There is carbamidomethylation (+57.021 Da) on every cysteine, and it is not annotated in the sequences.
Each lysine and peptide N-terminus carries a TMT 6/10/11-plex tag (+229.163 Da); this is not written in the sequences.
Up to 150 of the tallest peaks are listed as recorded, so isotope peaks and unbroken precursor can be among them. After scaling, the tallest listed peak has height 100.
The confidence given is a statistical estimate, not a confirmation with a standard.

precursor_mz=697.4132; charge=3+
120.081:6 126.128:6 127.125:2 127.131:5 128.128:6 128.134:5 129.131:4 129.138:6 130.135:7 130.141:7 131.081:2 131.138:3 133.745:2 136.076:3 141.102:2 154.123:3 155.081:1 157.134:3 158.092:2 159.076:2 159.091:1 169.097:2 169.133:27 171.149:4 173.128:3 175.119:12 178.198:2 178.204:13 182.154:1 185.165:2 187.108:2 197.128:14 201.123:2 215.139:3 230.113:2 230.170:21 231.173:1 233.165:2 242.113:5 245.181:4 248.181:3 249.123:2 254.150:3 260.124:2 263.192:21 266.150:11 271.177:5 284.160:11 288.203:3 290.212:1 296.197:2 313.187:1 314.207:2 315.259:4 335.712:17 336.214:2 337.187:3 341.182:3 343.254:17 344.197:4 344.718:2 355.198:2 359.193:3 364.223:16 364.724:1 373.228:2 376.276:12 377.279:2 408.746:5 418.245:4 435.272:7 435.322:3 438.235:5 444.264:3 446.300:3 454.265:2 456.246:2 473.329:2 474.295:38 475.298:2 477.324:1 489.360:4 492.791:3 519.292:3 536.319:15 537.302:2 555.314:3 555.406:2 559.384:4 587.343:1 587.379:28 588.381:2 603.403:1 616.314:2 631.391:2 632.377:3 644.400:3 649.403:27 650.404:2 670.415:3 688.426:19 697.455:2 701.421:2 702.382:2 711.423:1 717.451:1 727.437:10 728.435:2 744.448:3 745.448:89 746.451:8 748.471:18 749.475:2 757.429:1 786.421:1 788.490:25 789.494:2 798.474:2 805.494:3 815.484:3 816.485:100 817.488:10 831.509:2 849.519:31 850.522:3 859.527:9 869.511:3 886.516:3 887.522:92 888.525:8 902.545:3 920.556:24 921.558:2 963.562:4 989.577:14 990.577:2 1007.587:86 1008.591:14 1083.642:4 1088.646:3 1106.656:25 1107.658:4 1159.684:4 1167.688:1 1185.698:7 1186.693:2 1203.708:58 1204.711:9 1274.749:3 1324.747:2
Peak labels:
mz,ion
175.119,y1
288.203,y2
435.272,y3
536.319,y4
649.403,y5
748.471,y6
849.519,y7
920.556,y8
1007.587,y9
1106.656,y10
1203.708,y11
1274.749,y12
343.254,b1
474.295,b2
587.379,b3
688.426,b4
745.448,b5
816.485,b6
887.522,b7
1083.642,b9
158.092,y1-NH3
271.177,y2-NH3
418.245,y3-NH3
519.292,y4-NH3
631.391,y5-H2O
632.377,y5-NH3
831.509,y7-H2O
902.545,y8-H2O
989.577,y9-H2O
1088.646,y10-H2O
1185.698,y11-H2O
670.415,b4-H2O
727.437,b5-H2O
798.474,b6-H2O
869.511,b7-H2O
1324.747,b12-H2O
315.259,a1
446.300,a2
559.384,a3
717.451,a5
788.490,a6
859.527,a7
131.081,int(TG-CO)
141.102,int(AP-CO)
159.076,int(TG)
169.097,int(AP)
169.133,int(PV-CO)
173.128,int(TV-CO)
187.108,int(VS)
197.128,int(PV)
201.123,int(TV)
215.139,int(IT)
230.113,int(TGA)
242.113,int(SAT-H2O)
249.123,int(TF)
260.124,int(SAT)
266.150,int(PVS-H2O)
284.160,int(PVS)
296.197,int(TVL-H2O)
314.207,int(TVL)
355.198,int(APVS)
359.193,int(VSAT)
456.246,int(PVSAT)
555.314,int(PVSATV)
120.081,immonium F
230.170,cleaved tag
126.128,reporter ion
127.125,reporter ion
127.131,reporter ion
128.128,reporter ion
128.134,reporter ion
129.131,reporter ion
129.138,reporter ion
130.135,reporter ion
130.141,reporter ion
131.138,reporter ion
231.173,cleaved tag iso1
475.298,b2 iso1
588.381,b3 iso1
650.404,y5 iso1
728.435,b5-H2O iso1
746.451,b5 iso1
749.475,y6 iso1
789.494,a6 iso1
817.488,b6 iso1
850.522,y7 iso1
888.525,b7 iso1
921.558,y8 iso1
990.577,y9-H2O iso1
1008.591,y9 iso1
1107.658,y10 iso1
1186.693,y11-H2O iso1
1204.711,y11 iso1
Likeliest peptide: LMITGAAPVSATVLTFLR [near certain, 99%]
Mods: only the fixed ones | Formula: C93[13C]4H165N22[15N]O25S | Calculated mass: 2089.2172 Da | Explained intensity: 84% | Cleavages seen: 17 of 17 | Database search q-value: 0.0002 | Protein match: Long-chain-fatty-acid--CoA ligase 1 (Acsl1, P41216) | Location: 431-448 | Precursor neutral mass: 2089.218 Da

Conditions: Organism: Mus musculus. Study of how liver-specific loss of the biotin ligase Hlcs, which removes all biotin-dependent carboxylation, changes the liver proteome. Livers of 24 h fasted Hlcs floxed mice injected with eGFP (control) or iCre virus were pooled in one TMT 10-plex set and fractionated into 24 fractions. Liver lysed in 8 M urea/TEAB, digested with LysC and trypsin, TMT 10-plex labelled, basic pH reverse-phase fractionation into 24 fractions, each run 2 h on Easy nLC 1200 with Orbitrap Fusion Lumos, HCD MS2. Recorded for this sample: run type: fraction series; material: liver; genotype: Hlcs floxed; time: 24 h fasted; tmt mix: eGFP-injected control and iCre-injected Hlcs liver knockout; fraction: 24. The digest was prepared with trypsin. How were the spectra acquired? On Orbitrap Fusion Lumos, using HCD.